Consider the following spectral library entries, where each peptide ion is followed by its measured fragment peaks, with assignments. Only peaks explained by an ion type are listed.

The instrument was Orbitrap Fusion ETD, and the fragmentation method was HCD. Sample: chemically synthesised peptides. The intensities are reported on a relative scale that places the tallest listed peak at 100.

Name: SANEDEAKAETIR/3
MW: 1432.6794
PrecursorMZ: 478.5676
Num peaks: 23
131.082 88 a2
159.076 30 b2
175.119 14 y1
216.098 9 internal NE-CO
244.092 13 internal NE
359.120 6 internal NED
389.249 14 y3
394.734 12 y7++
450.251 14 y8-H2O++
459.256 9 y8++
516.771 30 y9++
518.295 16 y4
581.293 30 y10++
589.331 53 y5
629.306 8 y11-H2O++
629.799 35 y11-NH3++
638.312 100 y11++
665.317 9 y12-NH3++
673.829 18 y12++
717.428 20 y6
788.463 21 y7
917.501 8 y8
1032.531 15 y9
ID confidence: firm